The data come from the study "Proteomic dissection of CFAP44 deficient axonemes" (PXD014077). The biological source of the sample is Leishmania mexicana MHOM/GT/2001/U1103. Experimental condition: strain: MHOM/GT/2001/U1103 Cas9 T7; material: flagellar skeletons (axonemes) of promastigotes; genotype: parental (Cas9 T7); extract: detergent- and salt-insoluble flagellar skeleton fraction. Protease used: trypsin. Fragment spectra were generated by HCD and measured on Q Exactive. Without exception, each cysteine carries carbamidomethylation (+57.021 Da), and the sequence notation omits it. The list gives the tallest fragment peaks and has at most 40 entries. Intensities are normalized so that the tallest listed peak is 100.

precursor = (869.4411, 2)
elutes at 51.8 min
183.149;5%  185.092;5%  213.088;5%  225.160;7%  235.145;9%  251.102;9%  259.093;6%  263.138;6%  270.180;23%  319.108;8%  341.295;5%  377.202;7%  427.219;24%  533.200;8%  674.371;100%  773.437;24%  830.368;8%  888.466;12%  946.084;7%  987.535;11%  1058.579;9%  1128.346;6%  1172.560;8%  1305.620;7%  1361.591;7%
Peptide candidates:
* VAVYSCAVDVPSLETK (confidence 99%)
Molecular formula: C76H124N18O26S | Theoretical neutral mass: 1736.8655 Da | Precursor mass error: +1.2 ppm | Explained intensity: 78% | Backbone bonds with an ion: 8 of 15 | From protein: CCT-theta (LMXM_36_6910, E9AUC7) | Location: 234-249 | Protein's organism: Leishmania mexicana | Observed mass: 1736.868 Da | Order taken from the database: V1-V3, S5-C6, P11-L13, E14-K16
Marked peaks: int. PS (185.09), int. VY-CO (235.15), int. YS (251.10), int. VY (263.14), b3 (270.18), int. SCA (319.11), y3 (377.20), int. PSLE (427.22), y6 (674.37), y7 (773.44), y8 (888.47), y9 (987.54), y10 (1058.58), y12 (1305.62)